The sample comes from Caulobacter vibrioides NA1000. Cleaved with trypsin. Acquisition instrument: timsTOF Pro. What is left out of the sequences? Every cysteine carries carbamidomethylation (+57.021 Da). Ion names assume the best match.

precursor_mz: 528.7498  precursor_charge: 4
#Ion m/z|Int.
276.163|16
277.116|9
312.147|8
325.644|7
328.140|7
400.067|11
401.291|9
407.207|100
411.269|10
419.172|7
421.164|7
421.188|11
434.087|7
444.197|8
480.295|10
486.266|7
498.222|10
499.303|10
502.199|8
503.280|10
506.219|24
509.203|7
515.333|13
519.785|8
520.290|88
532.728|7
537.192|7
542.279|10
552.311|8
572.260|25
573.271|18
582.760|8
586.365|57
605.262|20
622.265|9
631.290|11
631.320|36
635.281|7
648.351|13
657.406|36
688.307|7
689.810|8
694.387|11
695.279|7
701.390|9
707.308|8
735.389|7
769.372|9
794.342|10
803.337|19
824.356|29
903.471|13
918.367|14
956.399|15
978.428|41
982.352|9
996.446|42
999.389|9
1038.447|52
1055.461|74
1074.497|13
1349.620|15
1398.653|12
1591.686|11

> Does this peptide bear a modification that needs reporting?
Yep: oxidation on M2.

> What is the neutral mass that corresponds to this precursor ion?
2110.970 Da; that is (m/z − 1.00728) times 4.

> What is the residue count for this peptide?
Peptide length = 18 residues.

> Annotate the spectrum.
276.163 = y2 +TR | 407.207 = y3 +M | 520.290 = y4 +L | 648.351 = y5 +Q | 735.389 = y6 +S | 903.471 = y8 +PA | 419.172 = b3 +DM[Oxidation]R | 695.279 = b5 +FE | 982.352 = b8 +GDD | 605.262 = b10++ +KV | 631.320 = y5-NH3 | 688.307 = b6-CH4SO

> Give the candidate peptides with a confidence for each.
  DM[Oxidation]RFEGDDKVPASQLMTR, probability 99%

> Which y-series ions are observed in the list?
y2, y3, y4, y5, y6 and y8.

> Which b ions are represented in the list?
b3, b5, b8 and b10.

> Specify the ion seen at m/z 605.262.
Ion b10++ is the peak at m/z 605.262: the first 10 residues (DMRFEGDDKV), charge 2+.

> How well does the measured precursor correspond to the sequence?
That is an error of -3.5 ppm, since the calculated m/z is 528.7517.